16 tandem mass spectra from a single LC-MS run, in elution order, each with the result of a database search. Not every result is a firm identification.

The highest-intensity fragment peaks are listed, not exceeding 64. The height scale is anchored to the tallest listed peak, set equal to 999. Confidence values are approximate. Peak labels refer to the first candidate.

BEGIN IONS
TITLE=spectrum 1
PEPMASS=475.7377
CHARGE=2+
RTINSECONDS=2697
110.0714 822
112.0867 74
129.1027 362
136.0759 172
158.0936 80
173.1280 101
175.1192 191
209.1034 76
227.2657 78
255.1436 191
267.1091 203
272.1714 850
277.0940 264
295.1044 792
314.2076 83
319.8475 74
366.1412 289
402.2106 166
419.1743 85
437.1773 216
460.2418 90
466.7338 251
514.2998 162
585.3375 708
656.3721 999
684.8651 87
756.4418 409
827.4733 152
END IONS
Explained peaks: H immonium at 110.0714; R-NH3 immonium at 112.0867; y(1)-NH3 at 158.0936; y(1) at 175.1192; int HA at 209.1034; y(2)-NH3 at 255.1436; a(2) at 267.1091; y(2) at 272.1714; b(2)-H2O at 277.0940; b(2) at 295.1044; b(3) at 366.1412; b(4) at 437.1773; precursor-H2O 2+ at 466.7338; y(4) at 514.2998; y(5) at 585.3375; y(6) at 656.3721
First choice: (fo)-EHAALEPR
Probability correct: 0.85
Error: -0.9 ppm | Intensity explained: 77% | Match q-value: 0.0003 | Observed mass: 949.461 Da | Order not shown by the fragments: E1-H2, L5-E6

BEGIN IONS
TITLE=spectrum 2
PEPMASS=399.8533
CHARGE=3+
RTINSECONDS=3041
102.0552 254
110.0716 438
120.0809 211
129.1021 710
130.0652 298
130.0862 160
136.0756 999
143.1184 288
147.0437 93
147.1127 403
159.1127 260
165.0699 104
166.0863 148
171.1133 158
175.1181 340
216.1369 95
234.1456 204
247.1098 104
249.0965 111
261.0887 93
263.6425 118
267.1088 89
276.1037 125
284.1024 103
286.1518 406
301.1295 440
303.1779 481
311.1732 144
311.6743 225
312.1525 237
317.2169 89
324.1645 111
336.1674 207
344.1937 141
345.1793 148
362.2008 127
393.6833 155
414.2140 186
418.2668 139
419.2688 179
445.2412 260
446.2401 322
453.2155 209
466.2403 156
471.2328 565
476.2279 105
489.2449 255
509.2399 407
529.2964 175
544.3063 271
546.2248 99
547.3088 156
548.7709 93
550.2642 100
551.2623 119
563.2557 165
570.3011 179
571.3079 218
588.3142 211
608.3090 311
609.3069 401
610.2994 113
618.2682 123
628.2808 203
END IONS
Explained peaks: H immonium at 110.0716; Y immonium at 136.0756; y(1) at 175.1181; y(2)-NH3 at 286.1518; b(2) at 301.1295; y(2) at 303.1779; b(3) at 414.2140; y(3) at 466.2403; b(4) at 471.2328; y(8)-NH3 2+ at 509.2399; y(4)-NH3 at 563.2557; b(5) at 618.2682
First choice: YHLGM(ox)NYQR
Probability correct: 0.99
Error: -1.3 ppm | Intensity explained: 32% | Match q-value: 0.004 | Observed mass: 1196.538 Da | Order not shown by the fragments: Y1-H2

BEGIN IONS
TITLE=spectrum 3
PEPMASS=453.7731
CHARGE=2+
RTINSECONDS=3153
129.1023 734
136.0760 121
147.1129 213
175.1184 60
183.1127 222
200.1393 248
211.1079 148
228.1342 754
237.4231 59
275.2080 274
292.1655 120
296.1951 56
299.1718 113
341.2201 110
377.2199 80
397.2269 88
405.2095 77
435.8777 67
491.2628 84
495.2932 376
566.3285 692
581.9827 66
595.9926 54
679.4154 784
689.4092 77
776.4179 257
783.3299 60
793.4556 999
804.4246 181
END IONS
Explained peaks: y(1)-H2O at 129.1023; Y immonium at 136.0760; y(1) at 147.1129; a(2) at 200.1393; b(2)-NH3 at 211.1079; b(2) at 228.1342; y(2) at 275.2080; int YK at 292.1655; int NLA at 299.1718; b(3) at 341.2201; y(7) 2+ at 397.2269; y(4) at 495.2932; y(5) at 566.3285; y(6) at 679.4154; y(7) at 793.4556
First choice: INLAGYKK
Probability correct: 0.99
Error: -2.0 ppm | Intensity explained: 80% | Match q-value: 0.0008 | Observed mass: 905.532 Da | Order not shown by the fragments: G5-Y6

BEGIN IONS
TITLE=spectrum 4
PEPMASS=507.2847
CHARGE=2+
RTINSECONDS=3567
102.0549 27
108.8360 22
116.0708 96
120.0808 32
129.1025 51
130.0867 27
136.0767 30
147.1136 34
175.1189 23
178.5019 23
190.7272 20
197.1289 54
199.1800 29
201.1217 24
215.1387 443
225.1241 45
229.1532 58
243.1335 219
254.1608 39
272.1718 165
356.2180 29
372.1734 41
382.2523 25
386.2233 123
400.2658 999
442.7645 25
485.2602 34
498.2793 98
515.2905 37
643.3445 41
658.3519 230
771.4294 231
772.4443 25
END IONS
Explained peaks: a(1) at 102.0549; y(1)-H2O at 129.1025; y(1)-NH3 at 130.0867; y(1) at 147.1136; a(2) at 215.1387; b(2)-H2O at 225.1241; b(2) at 243.1335; int PR at 254.1608; b(3) at 356.2180; int IE(me)D at 372.1734; y(6) 2+ at 386.2233; y(3) at 400.2658; y(7) 2+ at 442.7645; int LIE(me)D at 485.2602; precursor-H2O 2+ at 498.2793; y(4) at 515.2905; y(5) at 658.3519; y(6) at 771.4294
First choice: ELIE(me)DPRK
Probability correct: 0.75
Alternatives: ELIED(me)PRK, probability 0.15
Same sequence; the site is what is uncertain.
Observed mass: 1012.555 Da

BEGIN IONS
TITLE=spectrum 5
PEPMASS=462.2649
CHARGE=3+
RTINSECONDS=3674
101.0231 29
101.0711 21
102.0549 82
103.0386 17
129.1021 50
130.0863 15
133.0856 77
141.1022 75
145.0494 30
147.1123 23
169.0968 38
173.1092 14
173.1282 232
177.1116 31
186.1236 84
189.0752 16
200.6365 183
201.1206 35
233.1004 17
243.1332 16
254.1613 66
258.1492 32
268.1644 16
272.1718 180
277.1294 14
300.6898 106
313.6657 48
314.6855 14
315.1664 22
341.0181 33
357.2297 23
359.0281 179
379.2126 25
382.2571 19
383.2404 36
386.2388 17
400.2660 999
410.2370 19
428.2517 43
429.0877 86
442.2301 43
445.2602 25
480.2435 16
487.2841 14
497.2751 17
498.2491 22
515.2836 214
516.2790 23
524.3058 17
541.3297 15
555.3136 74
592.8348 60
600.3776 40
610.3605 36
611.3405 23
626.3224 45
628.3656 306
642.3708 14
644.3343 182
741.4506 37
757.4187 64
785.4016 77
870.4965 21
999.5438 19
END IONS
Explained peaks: E immonium at 102.0549; y(1)-H2O at 129.1021; y(1)-NH3 at 130.0863; y(1) at 147.1123; a(2) at 173.1282; y(3) 2+ at 200.6365; b(2) at 201.1206; int EL at 243.1332; int PR at 254.1613; y(5)-H2O 2+ at 313.6657; b(5) 2+ at 314.6855; int K(cam)E at 315.1664; y(6) 2+ at 379.2126; y(3)-H2O at 382.2571; y(3)-NH3 at 383.2404; b(3) at 386.2388; y(3) at 400.2660; int K(cam)EL-H2O at 410.2370; int K(cam)EL at 428.2517; a(4) at 487.2841; b(4)-H2O at 497.2751; b(4) at 515.2836; int K(cam)ELI at 541.3297; y(9) 2+ at 592.8348; b(5)-H2O at 610.3605; b(5)-NH3 at 611.3405; y(5)-H2O at 626.3224; b(5) at 628.3656; y(10) 2+ at 642.3708; y(5) at 644.3343; b(6) at 741.4506; y(6) at 757.4187; b(7) at 870.4965; y(8) at 999.5438
First choice: TVK(cam)ELIEDPRK
Probability correct: 0.90
Error: +0.5 ppm | Intensity explained: 67% | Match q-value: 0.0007 | Observed mass: 1383.773 Da | Order not shown by the fragments: P9-R10

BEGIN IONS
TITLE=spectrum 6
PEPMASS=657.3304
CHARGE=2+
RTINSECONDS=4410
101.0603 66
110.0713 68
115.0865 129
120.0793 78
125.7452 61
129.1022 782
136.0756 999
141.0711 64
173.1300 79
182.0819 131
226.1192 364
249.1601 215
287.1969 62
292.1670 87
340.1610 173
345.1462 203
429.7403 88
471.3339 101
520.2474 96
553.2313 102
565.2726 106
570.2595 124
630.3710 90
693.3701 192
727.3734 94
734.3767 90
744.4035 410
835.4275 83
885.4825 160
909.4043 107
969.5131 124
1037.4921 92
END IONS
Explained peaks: Y immonium at 136.0756; y(1) at 182.0819; int PQ at 226.1192; a(2) at 249.1601; int YK at 292.1670; int NPQ at 340.1610; y(2) at 345.1462; y(4)-NH3 at 553.2313; int PAGNPQ at 565.2726; y(4) at 570.2595; b(6) at 630.3710; b(7)-NH3 at 727.3734; b(7) at 744.4035; y(8) at 909.4043; b(9) at 969.5131; y(9) at 1037.4921
First choice: LYKPAGNPQYY
Probability correct: 0.99
Error: +0.8 ppm | Intensity explained: 61% | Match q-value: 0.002 | Observed mass: 1312.646 Da | Order not shown by the fragments: L1-Y2, P4-G6, P8-Q9

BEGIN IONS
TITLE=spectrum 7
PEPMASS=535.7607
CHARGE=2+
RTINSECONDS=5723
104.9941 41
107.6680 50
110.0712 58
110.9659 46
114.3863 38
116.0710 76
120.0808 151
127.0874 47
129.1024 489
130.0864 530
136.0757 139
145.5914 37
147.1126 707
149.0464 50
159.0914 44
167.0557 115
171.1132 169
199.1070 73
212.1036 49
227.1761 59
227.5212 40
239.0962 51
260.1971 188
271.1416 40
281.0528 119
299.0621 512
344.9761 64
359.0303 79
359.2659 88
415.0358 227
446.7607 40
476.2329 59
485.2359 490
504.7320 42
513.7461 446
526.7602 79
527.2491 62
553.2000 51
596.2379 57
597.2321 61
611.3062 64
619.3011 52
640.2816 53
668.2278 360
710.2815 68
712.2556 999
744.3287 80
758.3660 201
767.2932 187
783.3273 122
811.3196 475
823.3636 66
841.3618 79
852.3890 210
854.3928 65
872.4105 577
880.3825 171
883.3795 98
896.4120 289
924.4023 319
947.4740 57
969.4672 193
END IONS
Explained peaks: F immonium at 120.0808; y(1)-H2O at 129.1024; y(1)-NH3 at 130.0864; y(1) at 147.1126; a(2) at 171.1132; b(2) at 199.1070; int PN at 212.1036; y(2) at 260.1971; y(3) at 359.2659; y(8)-H2O 2+ at 476.2329; y(8) 2+ at 485.2359; precursor-H2O 2+ at 526.7602; precursor-NH3 2+ at 527.2491; b(5) at 597.2321; y(5) at 611.3062; b(6) at 712.2556; y(6) at 758.3660; a(7) at 783.3273; b(7) at 811.3196; y(7)-H2O at 854.3928; y(7) at 872.4105; a(8) at 896.4120; b(8) at 924.4023; y(8) at 969.4672
First choice: TPNFDDVLK + a sodium ion in place of a proton (+21.982 Da) (site open)
Probability correct: 0.90
Observed mass: 1069.507 Da

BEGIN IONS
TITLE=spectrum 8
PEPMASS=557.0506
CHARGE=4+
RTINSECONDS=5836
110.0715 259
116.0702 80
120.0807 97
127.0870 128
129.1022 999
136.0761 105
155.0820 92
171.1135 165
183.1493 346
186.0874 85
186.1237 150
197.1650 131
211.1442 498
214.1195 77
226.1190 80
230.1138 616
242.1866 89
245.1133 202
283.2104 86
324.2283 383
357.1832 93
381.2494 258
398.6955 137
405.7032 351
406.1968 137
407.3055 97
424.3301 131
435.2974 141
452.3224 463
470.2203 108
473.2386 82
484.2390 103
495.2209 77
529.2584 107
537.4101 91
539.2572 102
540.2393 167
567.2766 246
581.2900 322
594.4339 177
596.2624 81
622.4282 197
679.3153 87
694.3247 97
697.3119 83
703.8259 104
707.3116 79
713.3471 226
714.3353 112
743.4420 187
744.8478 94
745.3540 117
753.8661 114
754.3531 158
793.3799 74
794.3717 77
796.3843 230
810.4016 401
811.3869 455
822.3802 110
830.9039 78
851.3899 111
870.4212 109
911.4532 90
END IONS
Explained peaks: H immonium at 110.0715; y(2) at 230.1138; b(2) at 242.1866; b(5) 2+ at 283.2104; int IPL at 324.2283; y(6) 2+ at 357.1832; int PLLG at 381.2494; y(7) 2+ at 405.7032; a(4) at 424.3301; b(4)-NH3 at 435.2974; b(4) at 452.3224; y(4) at 473.2386; int PE(me)DK at 484.2390; int LEDH at 495.2209; a(6) at 594.4339; b(6) at 622.4282; y(12)-H2O 2+ at 694.3247; y(6) at 713.3471; y(13)-H2O 2+ at 744.8478; y(13)-NH3 2+ at 745.3540; y(13) 2+ at 753.8661; y(7)-NH3 at 793.3799; y(7) at 810.4016; y(15)-NH3 2+ at 822.3802; y(15) 2+ at 830.9039; y(8) at 911.4532
First choice: KIPLLGPTLEDHTPPE(me)DKPN
Probability correct: 0.80
Alternatives: KIPLLGPTLEDHTPPED(me)KPN, probability 0.10
Same sequence; the site is what is uncertain.
Observed mass: 2224.173 Da

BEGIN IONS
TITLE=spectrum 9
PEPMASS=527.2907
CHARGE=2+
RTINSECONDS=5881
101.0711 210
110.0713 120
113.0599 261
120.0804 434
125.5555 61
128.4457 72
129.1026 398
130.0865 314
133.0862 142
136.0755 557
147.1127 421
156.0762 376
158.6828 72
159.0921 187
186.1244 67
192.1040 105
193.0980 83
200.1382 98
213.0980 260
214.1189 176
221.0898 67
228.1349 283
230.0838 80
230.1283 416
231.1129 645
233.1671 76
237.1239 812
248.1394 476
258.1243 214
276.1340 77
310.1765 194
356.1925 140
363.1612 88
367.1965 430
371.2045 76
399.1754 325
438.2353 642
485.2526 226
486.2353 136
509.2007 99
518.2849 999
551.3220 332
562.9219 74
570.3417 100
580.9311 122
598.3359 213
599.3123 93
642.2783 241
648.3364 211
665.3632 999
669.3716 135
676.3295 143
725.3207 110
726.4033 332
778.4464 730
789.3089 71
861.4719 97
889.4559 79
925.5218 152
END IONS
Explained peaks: a(1) at 101.0711; F immonium at 120.0804; y(1)-H2O at 129.1026; y(1)-NH3 at 130.0865; Y immonium at 136.0755; y(1) at 147.1127; int IN-CO at 200.1382; int IN at 228.1349; a(2) at 248.1394; b(2)-H2O at 258.1243; b(2) at 276.1340; y(2) at 310.1765; int NLAG at 356.1925; y(3) at 367.1965; b(3)-H2O at 371.2045; y(4) at 438.2353; b(4)-H2O at 485.2526; b(4)-NH3 at 486.2353; precursor-H2O 2+ at 518.2849; y(5) at 551.3220; b(5)-H2O at 598.3359; b(5)-NH3 at 599.3123; y(6)-NH3 at 648.3364; y(6) at 665.3632; b(6)-H2O at 669.3716; b(7)-H2O at 726.4033; y(7) at 778.4464; b(8)-H2O at 889.4559; y(8) at 925.5218
First choice: QFINLAGYK
Probability correct: 0.99
Error: +1.3 ppm | Intensity explained: 63% | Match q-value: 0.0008 | Observed mass: 1052.567 Da | Order not shown by the fragments: none

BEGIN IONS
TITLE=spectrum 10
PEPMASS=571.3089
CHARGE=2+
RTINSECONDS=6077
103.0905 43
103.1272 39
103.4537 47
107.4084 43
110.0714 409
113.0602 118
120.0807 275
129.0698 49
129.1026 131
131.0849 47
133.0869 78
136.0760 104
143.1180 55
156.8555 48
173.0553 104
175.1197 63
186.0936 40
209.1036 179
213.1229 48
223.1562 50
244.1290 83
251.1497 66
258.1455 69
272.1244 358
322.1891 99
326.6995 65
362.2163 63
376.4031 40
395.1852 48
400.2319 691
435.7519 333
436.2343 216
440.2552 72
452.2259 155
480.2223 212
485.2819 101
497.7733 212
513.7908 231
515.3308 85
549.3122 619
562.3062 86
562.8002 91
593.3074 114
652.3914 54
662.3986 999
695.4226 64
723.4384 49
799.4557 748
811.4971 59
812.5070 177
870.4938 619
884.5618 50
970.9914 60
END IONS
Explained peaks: H immonium at 110.0714; F immonium at 120.0807; b(2) at 173.0553; int AH at 209.1036; int HL-CO at 223.1562; a(3) at 244.1290; int HL at 251.1497; b(3) at 272.1244; y(2) at 322.1891; y(6) 2+ at 400.2319; y(7) 2+ at 435.7519; y(3) at 436.2343; a(5) at 452.2259; b(5) at 480.2223; y(8) 2+ at 485.2819; y(9) 2+ at 513.7908; y(4) at 549.3122; precursor-H2O 2+ at 562.3062; precursor-NH3 2+ at 562.8002; b(6) at 593.3074; y(5) at 662.3986; y(6) at 799.4557; y(7) at 870.4938
First choice: DGVAHLLNRF
Probability correct: 0.99
Error: -0.7 ppm | Intensity explained: 76% | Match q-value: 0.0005 | Observed mass: 1140.603 Da | Order not shown by the fragments: R9-F10

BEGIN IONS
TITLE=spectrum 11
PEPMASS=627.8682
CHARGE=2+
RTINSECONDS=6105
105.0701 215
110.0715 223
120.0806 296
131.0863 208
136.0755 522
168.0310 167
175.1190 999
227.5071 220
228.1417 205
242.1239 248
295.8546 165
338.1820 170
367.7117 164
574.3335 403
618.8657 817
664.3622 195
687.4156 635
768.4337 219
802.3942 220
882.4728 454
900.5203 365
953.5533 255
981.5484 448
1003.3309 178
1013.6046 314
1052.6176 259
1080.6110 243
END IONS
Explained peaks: y(1) at 175.1190; b(2) at 242.1239; b(3)-NH3 at 338.1820; y(5) at 574.3335; precursor-H2O 2+ at 618.8657; y(6) at 687.4156; b(7) at 768.4337; b(8) at 882.4728; y(8) at 900.5203; a(9) at 953.5533; b(9) at 981.5484; y(9) at 1013.6046; a(10) at 1052.6176; b(10) at 1080.6110
First choice: (fo)-GRLNVLSNVVR
Probability correct: 0.85
Error: +1.1 ppm | Intensity explained: 66% | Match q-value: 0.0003 | Observed mass: 1253.722 Da | Order not shown by the fragments: G1-R2, N4-V5

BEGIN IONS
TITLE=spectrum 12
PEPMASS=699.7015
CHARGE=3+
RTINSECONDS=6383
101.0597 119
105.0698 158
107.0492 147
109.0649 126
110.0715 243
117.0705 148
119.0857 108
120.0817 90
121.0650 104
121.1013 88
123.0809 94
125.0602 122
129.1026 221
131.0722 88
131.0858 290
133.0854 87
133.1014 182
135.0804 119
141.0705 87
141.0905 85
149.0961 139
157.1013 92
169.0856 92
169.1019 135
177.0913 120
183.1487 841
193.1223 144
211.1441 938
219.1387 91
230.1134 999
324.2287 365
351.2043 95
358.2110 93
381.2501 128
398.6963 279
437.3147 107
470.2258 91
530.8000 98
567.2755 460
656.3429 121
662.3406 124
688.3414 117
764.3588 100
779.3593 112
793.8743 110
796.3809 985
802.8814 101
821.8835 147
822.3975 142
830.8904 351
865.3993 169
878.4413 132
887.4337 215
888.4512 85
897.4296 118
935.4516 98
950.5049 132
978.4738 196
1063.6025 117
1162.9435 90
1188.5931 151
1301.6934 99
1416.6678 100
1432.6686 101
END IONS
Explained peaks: H immonium at 110.0715; a(2) at 183.1487; b(2) at 211.1441; y(2) at 230.1134; b(3) at 324.2287; y(3) at 358.2110; int PLLG at 381.2501; y(7) 2+ at 398.6963; b(4) at 437.3147; int PEDK at 470.2258; int PPEDK at 567.2755; y(7)-NH3 at 779.3593; y(14)-NH3 2+ at 793.8743; y(7) at 796.3809; y(15)-H2O 2+ at 821.8835; y(15) 2+ at 830.8904; y(16)-H2O 2+ at 878.4413; y(16) 2+ at 887.4337; y(8) at 897.4296; y(17)-NH3 2+ at 935.4516; b(10) at 1063.6025; b(12) at 1301.6934
First choice: IPLLGPTLE(me)DHTPPEDKPN
Probability correct: 0.25
Alternatives: IPLLGPTLED(me)HTPPEDKPN, probability 0.10
Same sequence; the site is what is uncertain.
Observed mass: 2096.083 Da

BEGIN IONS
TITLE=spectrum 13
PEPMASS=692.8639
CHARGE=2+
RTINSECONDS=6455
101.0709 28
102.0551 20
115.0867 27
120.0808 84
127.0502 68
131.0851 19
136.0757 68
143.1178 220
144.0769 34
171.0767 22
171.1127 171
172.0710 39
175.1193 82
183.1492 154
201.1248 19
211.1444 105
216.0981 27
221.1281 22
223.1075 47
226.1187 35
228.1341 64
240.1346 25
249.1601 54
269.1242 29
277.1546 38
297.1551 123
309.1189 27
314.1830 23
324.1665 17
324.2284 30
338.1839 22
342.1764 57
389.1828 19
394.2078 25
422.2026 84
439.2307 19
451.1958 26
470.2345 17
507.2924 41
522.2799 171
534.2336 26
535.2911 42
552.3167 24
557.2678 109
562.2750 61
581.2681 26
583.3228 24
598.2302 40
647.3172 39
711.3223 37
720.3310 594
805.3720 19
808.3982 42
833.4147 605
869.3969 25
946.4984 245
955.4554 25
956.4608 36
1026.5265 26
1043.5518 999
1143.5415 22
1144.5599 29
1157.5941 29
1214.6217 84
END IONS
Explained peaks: Y immonium at 136.0757; a(2) at 143.1178; int GN-CO at 144.0769; b(2) at 171.1127; int GN at 172.0710; y(1) at 175.1193; int PL-CO at 183.1492; int PL at 211.1444; b(3) at 228.1341; int LY-CO at 249.1601; y(2)-NH3 at 269.1242; int LY at 277.1546; a(4) at 314.1830; b(4)-H2O at 324.1665; int PLL at 324.2284; b(4) at 342.1764; b(5)-NH3 at 422.2026; b(5) at 439.2307; y(9) 2+ at 522.2799; b(6)-NH3 at 535.2911; b(6) at 552.3167; y(5) at 557.2678; y(6) at 720.3310; y(7) at 833.4147; y(8) at 946.4984; y(9)-NH3 at 1026.5265; y(9) at 1043.5518; y(10) at 1157.5941; y(11) at 1214.6217
First choice: GLGNPLLYDGVE(-h2o)R
Probability correct: 0.65
Alternatives: GLGNPLLYD(-h2o)GVER, probability 0.25
Same sequence; the site is what is uncertain.
Observed mass: 1383.713 Da

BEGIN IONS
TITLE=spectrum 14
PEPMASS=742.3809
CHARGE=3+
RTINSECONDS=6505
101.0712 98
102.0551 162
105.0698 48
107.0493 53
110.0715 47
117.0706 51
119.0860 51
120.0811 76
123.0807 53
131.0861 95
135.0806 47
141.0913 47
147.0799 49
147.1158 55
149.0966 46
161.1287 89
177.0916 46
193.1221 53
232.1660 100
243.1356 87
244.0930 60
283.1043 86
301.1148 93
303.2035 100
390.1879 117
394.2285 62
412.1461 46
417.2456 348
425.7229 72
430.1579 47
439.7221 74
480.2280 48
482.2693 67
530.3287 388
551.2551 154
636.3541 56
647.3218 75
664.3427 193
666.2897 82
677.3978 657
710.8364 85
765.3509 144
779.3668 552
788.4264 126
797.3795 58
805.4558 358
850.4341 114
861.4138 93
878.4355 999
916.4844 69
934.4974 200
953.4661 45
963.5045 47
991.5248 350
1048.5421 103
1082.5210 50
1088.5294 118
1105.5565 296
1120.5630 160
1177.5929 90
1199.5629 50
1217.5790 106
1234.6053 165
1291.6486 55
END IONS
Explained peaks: none
First choice: unassigned
Observed mass: 2224.121 Da

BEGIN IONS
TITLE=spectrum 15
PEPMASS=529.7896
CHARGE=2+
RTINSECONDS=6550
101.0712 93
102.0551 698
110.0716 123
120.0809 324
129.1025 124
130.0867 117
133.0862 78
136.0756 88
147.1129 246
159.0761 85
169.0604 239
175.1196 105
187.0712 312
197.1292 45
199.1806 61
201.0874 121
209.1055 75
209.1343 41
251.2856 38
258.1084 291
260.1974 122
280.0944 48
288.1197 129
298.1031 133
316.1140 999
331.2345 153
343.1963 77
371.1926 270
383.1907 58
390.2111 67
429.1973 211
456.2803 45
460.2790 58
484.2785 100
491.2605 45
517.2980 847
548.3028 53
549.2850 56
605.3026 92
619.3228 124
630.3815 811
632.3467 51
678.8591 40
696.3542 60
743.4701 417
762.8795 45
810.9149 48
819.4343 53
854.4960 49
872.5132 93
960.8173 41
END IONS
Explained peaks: E immonium at 102.0551; y(1)-H2O at 129.1025; y(1)-NH3 at 130.0867; y(1) at 147.1129; a(2) at 159.0761; b(2)-H2O at 169.0604; b(2) at 187.0712; int AE at 201.0874; int GEA at 258.1084; y(2) at 260.1974; a(3) at 288.1197; b(3)-H2O at 298.1031; b(3) at 316.1140; y(3) at 331.2345; int IGEA at 371.1926; b(4) at 429.1973; y(4) at 460.2790; y(5) at 517.2980; y(6) at 630.3815; y(7) at 743.4701; y(8)-H2O at 854.4960; y(8) at 872.5132
First choice: (fo)-SAELIGEAIK
Probability correct: 0.85
Error: -0.8 ppm | Intensity explained: 75% | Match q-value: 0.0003 | Observed mass: 1057.565 Da | Order not shown by the fragments: S1-A2

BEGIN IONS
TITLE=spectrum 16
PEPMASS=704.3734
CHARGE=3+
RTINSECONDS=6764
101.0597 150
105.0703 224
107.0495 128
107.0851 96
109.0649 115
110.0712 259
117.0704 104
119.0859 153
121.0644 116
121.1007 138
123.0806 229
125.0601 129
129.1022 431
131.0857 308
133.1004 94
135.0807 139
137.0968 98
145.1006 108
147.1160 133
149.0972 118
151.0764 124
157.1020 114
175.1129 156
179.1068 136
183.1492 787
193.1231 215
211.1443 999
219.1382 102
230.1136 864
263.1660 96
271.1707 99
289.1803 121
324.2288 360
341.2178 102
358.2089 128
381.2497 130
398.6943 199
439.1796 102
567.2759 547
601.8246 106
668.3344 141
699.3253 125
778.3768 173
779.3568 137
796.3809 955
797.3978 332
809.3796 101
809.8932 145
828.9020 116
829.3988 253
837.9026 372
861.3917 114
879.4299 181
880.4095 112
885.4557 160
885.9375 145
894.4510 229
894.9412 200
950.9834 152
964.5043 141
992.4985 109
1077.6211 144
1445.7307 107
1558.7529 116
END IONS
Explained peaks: none
First choice: unidentified
Observed mass: 2110.098 Da

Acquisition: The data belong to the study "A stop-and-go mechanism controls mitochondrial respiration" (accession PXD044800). Sample from Saccharomyces cerevisiae. Protein digestion was performed with trypsin. MS instrument: Orbitrap Exploris 480.